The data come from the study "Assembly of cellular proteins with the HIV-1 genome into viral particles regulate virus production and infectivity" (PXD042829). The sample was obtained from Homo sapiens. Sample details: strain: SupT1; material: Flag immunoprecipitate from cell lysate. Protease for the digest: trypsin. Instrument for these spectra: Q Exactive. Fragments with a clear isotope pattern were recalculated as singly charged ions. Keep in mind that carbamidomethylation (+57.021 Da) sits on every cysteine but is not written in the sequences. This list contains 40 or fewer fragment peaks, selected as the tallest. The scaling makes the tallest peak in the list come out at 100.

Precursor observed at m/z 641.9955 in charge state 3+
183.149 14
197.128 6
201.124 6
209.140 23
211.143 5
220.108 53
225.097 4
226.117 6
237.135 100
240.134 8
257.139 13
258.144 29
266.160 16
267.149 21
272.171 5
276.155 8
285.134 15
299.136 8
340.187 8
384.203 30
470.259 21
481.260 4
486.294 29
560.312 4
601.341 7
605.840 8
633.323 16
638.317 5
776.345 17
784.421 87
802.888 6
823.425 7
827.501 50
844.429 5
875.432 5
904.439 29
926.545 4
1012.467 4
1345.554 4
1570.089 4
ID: VHFFTQDHKPSNPLEK, probability 90%
Elemental formula: C88H130N24O25
Theoretical neutral mass: 1922.9639 Da
Mass error: +0.4 ppm
Bond coverage: 6 of 15
Protein's organism: Homo sapiens
Neutral mass: 1922.965 Da
Identified fragments: 183.149 [internal-PL-28]; 209.140 [a2]; 211.143 [internal-PL]; 237.135 [b2]; 257.139 [internal-HF-28]; 258.144 [y2-18]; 266.160 [internal-HK]; 276.155 [y2]; 285.134 [internal-HF]; 299.136 [internal-PSN]; 340.187 [internal-PLE]; 384.203 [b3]; 486.294 [y4]; 638.317 [y11-17^2+]; 784.421 [y7]; 844.429 [y14^2+]; 904.439 [y15-17^2+]; 1012.467 [b8]